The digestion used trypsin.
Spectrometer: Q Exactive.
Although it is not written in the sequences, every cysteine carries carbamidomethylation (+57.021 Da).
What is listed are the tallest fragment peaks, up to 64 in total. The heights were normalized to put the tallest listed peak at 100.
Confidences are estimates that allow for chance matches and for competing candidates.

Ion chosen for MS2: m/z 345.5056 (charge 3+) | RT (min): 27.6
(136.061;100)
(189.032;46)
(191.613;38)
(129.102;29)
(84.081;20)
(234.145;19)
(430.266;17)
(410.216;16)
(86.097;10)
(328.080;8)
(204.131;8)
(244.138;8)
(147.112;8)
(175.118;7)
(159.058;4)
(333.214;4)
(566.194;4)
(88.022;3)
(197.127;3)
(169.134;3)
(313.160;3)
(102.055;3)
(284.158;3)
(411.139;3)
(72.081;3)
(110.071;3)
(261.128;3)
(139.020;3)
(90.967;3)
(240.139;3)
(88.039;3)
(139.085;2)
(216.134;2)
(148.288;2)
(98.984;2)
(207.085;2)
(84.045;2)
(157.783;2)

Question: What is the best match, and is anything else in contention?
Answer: SRS(+79.97)PPPVSK, probability 0.98

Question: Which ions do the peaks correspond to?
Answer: 129.102 is y1-H2O; 84.081 is imm. K-NH3; 234.145 is y2; 430.266 is y4; 410.216 is b4-H3PO4; 244.138 is b2; 147.112 is y1; 333.214 is y3; 313.160 is b3-H3PO4; 284.158 is int(PVS); 411.139 is b3; 72.081 is imm. V; 216.134 is y2-H2O

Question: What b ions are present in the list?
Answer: b2 and b3.

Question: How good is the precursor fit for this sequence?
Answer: Expected m/z 345.5059; deviation -0.8 ppm.

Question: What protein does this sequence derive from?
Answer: Serine/arginine-rich splicing factor 2 (Srsf2, Q6PDU1, Rattus norvegicus), residues 189 to 197; number of other genes with the same peptide: 1.

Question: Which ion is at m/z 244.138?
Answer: Peak m/z 244.138 -> b2: the first 2 residues (SR), charge 1+.